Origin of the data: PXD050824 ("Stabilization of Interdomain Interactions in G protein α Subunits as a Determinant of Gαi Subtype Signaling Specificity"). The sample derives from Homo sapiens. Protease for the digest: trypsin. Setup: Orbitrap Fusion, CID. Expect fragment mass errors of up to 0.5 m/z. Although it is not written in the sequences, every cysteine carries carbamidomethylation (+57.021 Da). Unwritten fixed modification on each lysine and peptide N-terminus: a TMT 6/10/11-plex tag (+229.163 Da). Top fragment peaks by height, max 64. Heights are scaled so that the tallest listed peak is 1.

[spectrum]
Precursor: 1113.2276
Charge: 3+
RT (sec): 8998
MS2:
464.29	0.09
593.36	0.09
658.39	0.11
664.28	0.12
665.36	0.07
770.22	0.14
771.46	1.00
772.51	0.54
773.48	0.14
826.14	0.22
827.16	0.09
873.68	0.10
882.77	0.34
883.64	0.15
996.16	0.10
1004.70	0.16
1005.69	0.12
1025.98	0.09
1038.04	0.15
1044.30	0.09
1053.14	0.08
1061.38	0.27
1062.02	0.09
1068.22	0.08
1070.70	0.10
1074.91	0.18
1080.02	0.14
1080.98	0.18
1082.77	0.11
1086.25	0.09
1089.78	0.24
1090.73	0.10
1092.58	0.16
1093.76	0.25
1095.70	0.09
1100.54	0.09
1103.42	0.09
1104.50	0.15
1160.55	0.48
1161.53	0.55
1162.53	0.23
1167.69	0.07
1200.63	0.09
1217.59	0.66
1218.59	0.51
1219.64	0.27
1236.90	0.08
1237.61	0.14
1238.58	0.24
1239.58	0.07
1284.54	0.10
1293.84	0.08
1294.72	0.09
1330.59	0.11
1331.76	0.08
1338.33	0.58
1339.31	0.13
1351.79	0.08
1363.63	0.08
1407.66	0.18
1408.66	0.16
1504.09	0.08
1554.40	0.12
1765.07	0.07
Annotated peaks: y4 464.29, y5 593.36, y6 664.28, y10 1103.42, y11 1160.55, y12 1217.59, y13 1330.59, y20^2 1080.02, y24^2 1284.54, b4 658.39, b5 771.46, b10 1293.84, b13^2 826.14, b14^2 882.77, b16^2 1004.70, b17^2 1061.38, b18^2 1089.78, y12-NH3 1200.63, y20-H2O^2 1070.70, b14-H2O^2 873.68, b5 iso1 772.51, y12 iso1 1218.59
Possible peptides:
#1 LAEDLPPNTLDELIDELGGPENVAEMTGR - 0.90
Elemental formula: C140[13C]4H234N35[15N]O52S
Theoretical neutral mass: 3336.6598 Da
Cleavages seen: 13 of 28
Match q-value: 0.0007
Protein's organism: Homo sapiens
Stretches of unproven order: L1-D4, P6-T9, D11-L13, D15-E16, P20-V23, M26-R29